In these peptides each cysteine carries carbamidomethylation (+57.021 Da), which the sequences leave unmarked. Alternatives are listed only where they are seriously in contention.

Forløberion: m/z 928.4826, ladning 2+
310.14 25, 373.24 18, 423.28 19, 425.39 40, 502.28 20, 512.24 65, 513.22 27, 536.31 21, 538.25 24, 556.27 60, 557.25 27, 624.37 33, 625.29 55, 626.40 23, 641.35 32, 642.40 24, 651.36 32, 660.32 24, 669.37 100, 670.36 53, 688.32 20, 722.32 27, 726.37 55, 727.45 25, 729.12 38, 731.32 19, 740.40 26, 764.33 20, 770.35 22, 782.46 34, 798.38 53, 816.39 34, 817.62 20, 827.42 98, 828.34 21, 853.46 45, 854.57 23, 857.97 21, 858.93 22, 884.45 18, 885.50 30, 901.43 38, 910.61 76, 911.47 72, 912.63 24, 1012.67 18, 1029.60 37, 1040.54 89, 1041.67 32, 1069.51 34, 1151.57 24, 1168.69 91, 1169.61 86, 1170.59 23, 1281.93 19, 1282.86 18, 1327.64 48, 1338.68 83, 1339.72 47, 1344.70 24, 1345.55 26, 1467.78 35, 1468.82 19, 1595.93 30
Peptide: FIGAEGIQNVTTLSDYK [99%]
Theoretical neutral mass: 1854.9363 Da
Precursor mass error: +7.7 ppm
Intensity explained: 49%
Backbone bonds with an ion: 13 of 16
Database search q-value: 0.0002
Source protein: Thiol peroxidase (tpx, Q1CYA4)
Position in protein: 98-114
Organism: Myxococcus xanthus
Residues whose order the peaks leave open: F1-I2, N9-V10, Y16-K17
Assignments: 310.14 y2 | 425.39 y3 | 512.24 y4 | 625.29 y5 | 726.37 y6 | 827.42 y7 | 1040.54 y9 | 1168.69 y10 | 641.35 y11++ | 1338.68 y12 | 1467.78 y13 | 770.35 y14++ | 1595.93 y15 | 688.32 b7 | 816.39 b8 | 1029.60 b10 | 1344.70 b13 | 1151.57 y10-NH3 | 1327.64 b13-NH3 | 660.32 a7 | 798.38 y15++ or b8-H2O | 513.22 y4 M+1 | 626.40 y5 M+1 | 727.45 y6 M+1 | 828.34 y7 M+1 | 1041.67 y9 M+1 | 1339.72 y12 M+1 | 1468.82 y13 M+1

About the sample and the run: Origin (species): Myxococcus xanthus DK 1622. Experimental condition: strain: DK1622; material: colony cells from interaction zone; medium: CTT agar (1.5%); pairing: wild type with wild type (non-boundary); genotype: wild type. Protease: trypsin. Peptides were fragmented with CID and the spectra were recorded on LTQ Orbitrap Velos. MS2 resolution: low (0.5 m/z tolerance).